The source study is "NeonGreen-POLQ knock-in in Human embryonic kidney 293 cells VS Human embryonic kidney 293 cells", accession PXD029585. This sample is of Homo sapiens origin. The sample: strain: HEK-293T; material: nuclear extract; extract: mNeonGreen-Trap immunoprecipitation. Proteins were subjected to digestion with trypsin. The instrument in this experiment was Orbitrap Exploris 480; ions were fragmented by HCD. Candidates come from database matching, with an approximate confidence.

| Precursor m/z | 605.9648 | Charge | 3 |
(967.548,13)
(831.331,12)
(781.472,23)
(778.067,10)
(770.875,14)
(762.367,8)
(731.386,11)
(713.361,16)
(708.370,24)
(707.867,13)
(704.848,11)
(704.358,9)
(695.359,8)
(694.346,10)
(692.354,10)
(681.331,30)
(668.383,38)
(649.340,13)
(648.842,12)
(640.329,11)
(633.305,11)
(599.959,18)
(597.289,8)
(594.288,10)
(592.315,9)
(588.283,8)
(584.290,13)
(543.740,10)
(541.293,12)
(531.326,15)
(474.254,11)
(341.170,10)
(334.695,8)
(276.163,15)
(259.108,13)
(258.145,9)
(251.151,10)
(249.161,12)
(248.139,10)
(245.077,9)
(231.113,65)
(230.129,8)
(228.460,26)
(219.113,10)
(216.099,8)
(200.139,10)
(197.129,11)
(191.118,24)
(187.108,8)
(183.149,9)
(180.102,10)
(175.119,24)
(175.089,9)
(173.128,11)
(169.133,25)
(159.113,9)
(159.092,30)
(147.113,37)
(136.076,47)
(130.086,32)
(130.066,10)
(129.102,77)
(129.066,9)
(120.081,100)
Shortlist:
  QFDENTNWLHRVEK: secure
Theoretical neutral mass: 1814.8700 Da | Mass error: +1.4 ppm | Backbone bonds with an ion: 9 of 13 | Organism: Homo sapiens | Observed mass: 1814.873 Da | Residues whose order the peaks leave open: Q1-D3, N5-T6, R11-V12
Fragment ions: 120.081: F immonium; 129.102: y1-H2O+; 130.066: y2-NH3++; 130.086: y1-NH3+; 147.113: y1+; 159.092: W immonium; 216.099: NT internal; 245.077: DE internal; 248.139: a2+; 251.151: LH internal; 258.145: y2-H2O+; 259.108: b2-NH3+; 334.695: y5++; 531.326: y4+; 541.293: y8++; 599.959: prec-H2O+++; 640.329: y10-NH3++; 648.842: y10++; 649.340: y10++ 13C; 668.383: y5+; 704.358: y11-H2O++; 704.848: y11-NH3++; 713.361: y11++; 770.875: b12++; 781.472: y6+; 831.331: b7-H2O+; 967.548: y7+